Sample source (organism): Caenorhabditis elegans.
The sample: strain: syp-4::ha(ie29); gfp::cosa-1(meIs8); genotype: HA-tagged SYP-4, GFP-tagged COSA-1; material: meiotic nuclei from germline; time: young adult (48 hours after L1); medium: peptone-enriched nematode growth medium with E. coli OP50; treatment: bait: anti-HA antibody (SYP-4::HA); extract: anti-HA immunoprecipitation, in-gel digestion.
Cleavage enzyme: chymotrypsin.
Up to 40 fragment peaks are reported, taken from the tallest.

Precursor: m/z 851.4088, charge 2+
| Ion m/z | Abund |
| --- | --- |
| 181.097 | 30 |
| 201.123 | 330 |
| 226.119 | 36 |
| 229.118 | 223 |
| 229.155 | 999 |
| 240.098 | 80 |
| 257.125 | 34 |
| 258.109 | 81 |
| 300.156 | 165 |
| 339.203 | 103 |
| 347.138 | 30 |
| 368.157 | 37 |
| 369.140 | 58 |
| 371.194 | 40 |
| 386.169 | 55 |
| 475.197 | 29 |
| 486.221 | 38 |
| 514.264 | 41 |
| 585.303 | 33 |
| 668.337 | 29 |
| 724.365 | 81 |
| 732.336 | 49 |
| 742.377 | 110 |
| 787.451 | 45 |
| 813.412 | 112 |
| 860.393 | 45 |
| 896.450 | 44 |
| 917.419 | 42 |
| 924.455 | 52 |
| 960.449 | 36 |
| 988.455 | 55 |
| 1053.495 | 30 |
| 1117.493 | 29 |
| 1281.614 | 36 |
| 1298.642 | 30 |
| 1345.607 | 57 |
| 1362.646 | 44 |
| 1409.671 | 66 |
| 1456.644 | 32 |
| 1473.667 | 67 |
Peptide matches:
1) DIAADKQAM[Oxidation]QQEQPL (99%)
PTMs: oxidation on M9 | Elemental formula: C70H116N20O27S | Calculated monoisotopic mass: 1700.8039 Da | Matched intensity: 83% | Protein match: 26S proteasome regulatory subunit 7 (rpt-1, Q18787) | Protein positions: 81-95 | Observed mass: 1700.803 Da | Residues whose order the peaks leave open: D1-I2, K6-Q7, Q10-E12, P14-L15
Fragment annotation: 229.155 is y2, 229.118 is b2, 300.156 is b3, 371.194 is b4, 486.221 is b5, 742.377 is b7, 813.412 is b8, 960.449 is b9, 1345.607 is b12, 1473.667 is b13, 339.203 is y3-H2O, 896.450 is y8-CH4SO, 724.365 is b7-H2O, 1281.614 is b12-CH4SO, 1409.671 is b13-CH4SO, 1456.644 is b13-NH3, 201.123 is a2, 226.119 is int(QP), 240.098 is int(QE-H2O), 257.125 is int(QQ), 258.109 is int(QE), 347.138 is int(QAM[Oxidation]), 368.157 is int(QQE-H2O), 386.169 is int(QQE), 475.197 is int(QAM[Oxidation]Q)